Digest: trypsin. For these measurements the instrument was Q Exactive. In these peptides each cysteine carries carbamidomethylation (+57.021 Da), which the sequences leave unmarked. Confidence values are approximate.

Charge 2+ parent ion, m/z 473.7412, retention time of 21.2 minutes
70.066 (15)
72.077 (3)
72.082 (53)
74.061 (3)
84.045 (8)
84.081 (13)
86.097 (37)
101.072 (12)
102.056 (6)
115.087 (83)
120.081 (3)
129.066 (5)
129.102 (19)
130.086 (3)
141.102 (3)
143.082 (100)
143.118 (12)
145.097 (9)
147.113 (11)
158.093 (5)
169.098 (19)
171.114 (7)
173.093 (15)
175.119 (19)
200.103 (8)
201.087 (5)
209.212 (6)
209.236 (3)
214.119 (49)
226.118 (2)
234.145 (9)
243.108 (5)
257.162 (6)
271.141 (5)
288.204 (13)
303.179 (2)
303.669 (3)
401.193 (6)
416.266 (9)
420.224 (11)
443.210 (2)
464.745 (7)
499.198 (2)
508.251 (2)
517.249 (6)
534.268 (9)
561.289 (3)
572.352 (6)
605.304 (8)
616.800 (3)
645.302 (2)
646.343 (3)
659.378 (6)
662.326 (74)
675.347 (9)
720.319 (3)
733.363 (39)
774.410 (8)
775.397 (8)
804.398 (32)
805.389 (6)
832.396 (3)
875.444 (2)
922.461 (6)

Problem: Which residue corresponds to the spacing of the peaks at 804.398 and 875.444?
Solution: The spacing comes out at 71.046. That corresponds to alanine (A), residue mass 71.037.

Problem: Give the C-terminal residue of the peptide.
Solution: Lysine, written K.

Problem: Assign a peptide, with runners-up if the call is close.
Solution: AAAAGANWSK (99%)

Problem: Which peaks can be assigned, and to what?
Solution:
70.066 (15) [unassigned]
72.077 (3) [unassigned]
72.082 (53) [unassigned]
74.061 (3) [unassigned]
84.045 (8) [unassigned]
84.081 (13) [imm(K-NH3)]
86.097 (37) [unassigned]
101.072 (12) [int. AG-CO]
102.056 (6) [unassigned]
115.087 (83) [a(2)]
120.081 (3) [unassigned]
129.066 (5) [int. AG]
129.102 (19) [y(1)-H2O]
130.086 (3) [y(1)-NH3]
141.102 (3) [unassigned]
143.082 (100) [b(2)]
143.118 (12) [unassigned]
145.097 (9) [unassigned]
147.113 (11) [y(1)]
158.093 (5) [unassigned]
169.098 (19) [unassigned]
171.114 (7) [unassigned]
173.093 (15) [unassigned]
175.119 (19) [unassigned]
200.103 (8) [int. AAG]
201.087 (5) [unassigned]
209.212 (6) [unassigned]
209.236 (3) [unassigned]
214.119 (49) [b(3)]
226.118 (2) [unassigned]
234.145 (9) [y(2)]
243.108 (5) [int. GAN]
257.162 (6) [unassigned]
271.141 (5) [int. AAAG]
288.204 (13) [unassigned]
303.179 (2) [unassigned]
303.669 (3) [unassigned]
401.193 (6) [unassigned]
416.266 (9) [unassigned]
420.224 (11) [y(3)]
443.210 (2) [unassigned]
464.745 (7) [unassigned]
499.198 (2) [unassigned]
508.251 (2) [unassigned]
517.249 (6) [unassigned]
534.268 (9) [y(4)]
561.289 (3) [unassigned]
572.352 (6) [unassigned]
605.304 (8) [y(5)]
616.800 (3) [unassigned]
645.302 (2) [y(6)-NH3]
646.343 (3) [unassigned]
659.378 (6) [unassigned]
662.326 (74) [y(6)]
675.347 (9) [unassigned]
720.319 (3) [unassigned]
733.363 (39) [y(7)]
774.410 (8) [unassigned]
775.397 (8) [unassigned]
804.398 (32) [y(8)]
805.389 (6) [unassigned]
832.396 (3) [unassigned]
875.444 (2) [y(9)]
922.461 (6) [unassigned]

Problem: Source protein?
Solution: Phosphate-binding protein PstS (VL15_37070, A0A0J5W9T0, Burkholderia cepacia), residues 254 to 263 (other genes whose proteins hold it: 10).

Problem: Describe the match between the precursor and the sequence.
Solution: The m/z should be 473.7407 in theory, so the error is +1.1 ppm.

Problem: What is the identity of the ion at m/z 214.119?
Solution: The signal at m/z 214.119 is annotated b(3): the first 3 residues (AAA), charge 1+.